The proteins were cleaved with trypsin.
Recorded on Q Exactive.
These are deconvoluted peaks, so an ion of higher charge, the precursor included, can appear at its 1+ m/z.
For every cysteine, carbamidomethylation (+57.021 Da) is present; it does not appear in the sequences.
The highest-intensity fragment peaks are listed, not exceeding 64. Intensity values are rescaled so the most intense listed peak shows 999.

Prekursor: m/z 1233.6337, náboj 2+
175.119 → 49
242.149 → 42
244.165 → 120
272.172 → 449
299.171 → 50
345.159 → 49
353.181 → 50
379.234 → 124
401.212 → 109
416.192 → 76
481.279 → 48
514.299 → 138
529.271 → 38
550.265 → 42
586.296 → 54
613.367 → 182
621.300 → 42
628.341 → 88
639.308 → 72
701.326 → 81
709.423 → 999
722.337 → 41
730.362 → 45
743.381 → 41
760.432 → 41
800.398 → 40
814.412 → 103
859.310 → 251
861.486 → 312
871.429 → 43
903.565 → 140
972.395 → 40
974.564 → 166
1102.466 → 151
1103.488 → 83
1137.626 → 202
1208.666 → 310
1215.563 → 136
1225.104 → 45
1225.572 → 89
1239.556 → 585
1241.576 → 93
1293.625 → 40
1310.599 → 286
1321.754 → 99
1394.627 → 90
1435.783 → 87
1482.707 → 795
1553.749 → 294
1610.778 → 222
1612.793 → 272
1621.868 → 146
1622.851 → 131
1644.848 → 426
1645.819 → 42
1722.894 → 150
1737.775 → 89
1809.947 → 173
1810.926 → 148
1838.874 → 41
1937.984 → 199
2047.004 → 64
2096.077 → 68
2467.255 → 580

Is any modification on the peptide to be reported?
Modifications to report: none.

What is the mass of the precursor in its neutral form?
2465.253 Da, i.e. (m/z − 1.00728) × 2.

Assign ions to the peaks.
[(175.119, "y_1 +R"), (272.172, "y_2 +P"), (401.212, "y_3 +E"), (514.299, "y_4 +L"), (613.367, "y_5 +V"), (760.432, "y_6 +F"), (861.486, "y_7 +T"), (974.564, "y_8 +I"), (1137.626, "y_9 +Y"), (1208.666, "y_10 +A"), (1321.754, "y_11 +I"), (1435.783, "y_12 +N"), (1621.868, "y_14 +GE"), (1722.894, "y_15 +T"), (1809.947, "y_16 +S"), (1937.984, "y_18 +GA"), (2096.077, "y_20 +GT"), (529.271, "b_5"), (353.181, "b_3-H2O"), (639.308, "b_7-H2O"), (1241.576, "b_13-NH3"), (1225.104, "precursor-NH3++"), (299.171, "internal LQG")]

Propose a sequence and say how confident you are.
ELQGTGASTGENIAYITFVLEPR (99%)